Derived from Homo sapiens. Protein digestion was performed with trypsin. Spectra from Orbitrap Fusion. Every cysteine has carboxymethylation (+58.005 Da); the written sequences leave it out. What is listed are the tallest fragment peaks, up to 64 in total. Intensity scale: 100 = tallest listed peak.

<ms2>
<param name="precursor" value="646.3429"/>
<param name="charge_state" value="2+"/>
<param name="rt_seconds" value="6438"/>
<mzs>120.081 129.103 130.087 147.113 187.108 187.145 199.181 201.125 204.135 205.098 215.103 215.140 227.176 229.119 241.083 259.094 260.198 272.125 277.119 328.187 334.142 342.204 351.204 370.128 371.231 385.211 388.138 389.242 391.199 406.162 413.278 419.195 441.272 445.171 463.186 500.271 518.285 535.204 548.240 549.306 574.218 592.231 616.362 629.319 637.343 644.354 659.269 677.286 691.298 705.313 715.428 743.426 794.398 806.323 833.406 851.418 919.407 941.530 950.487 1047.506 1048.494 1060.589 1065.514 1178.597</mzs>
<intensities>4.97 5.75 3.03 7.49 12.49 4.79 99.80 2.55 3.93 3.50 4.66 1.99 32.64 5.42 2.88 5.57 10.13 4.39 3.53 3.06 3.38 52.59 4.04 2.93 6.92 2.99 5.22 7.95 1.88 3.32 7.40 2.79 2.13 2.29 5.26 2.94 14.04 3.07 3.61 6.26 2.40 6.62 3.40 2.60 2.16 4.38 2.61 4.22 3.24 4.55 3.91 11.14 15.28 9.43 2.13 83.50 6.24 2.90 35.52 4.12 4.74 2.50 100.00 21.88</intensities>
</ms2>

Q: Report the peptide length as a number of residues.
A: Number of residues: 11.

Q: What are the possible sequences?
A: ILDVGFEEELK, 0.99

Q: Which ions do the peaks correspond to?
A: 120.081 immonium F | 129.103 y1-H2O+ | 130.087 y1-NH3+ | 147.113 y1+ | 187.108 int(DV-CO) | 199.181 a2+ | 201.125 int(LD-CO) | 205.098 int(GF) | 215.103 int(DV) | 227.176 b2+ | 229.119 int(LD) | 241.083 int(EE-H2O) | 259.094 int(EE) | 260.198 y2+ | 272.125 int(DVG) | 277.119 int(FE) | 328.187 int(LDV) | 334.142 int(GFE) | 342.204 b3+ | 370.128 int(EEE-H2O) | 371.231 y3-H2O+ | 385.211 int(LDVG) | 388.138 int(EEE) | 389.242 y3+ | 406.162 int(FEE) | 413.278 a4+ | 419.195 int(DVGF) | 441.272 b4+ | 463.186 int(GFEE) | 500.271 y4-H2O+ | 518.285 y4+ | 535.204 int(FEEE) | 629.319 y5-H2O+ | 637.343 precursor-H2O++ | 794.398 y6+ | 833.406 y7-H2O+ | 851.418 y7+ | 950.487 y8+ | 1047.506 y9-H2O+ | 1048.494 y9-NH3+ | 1065.514 y9+ | 1178.597 y10+

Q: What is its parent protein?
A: ATP-dependent RNA helicase DDX18 (DDX18, Q9NVP1), residues 338 to 348.

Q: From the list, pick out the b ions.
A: b2, b3 and b4.

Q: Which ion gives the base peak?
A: Peak at m/z 1065.514, assigned y9+: the last 9 residues (DVGFEEELK), charge 1+.

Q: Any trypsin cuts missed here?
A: No site was missed.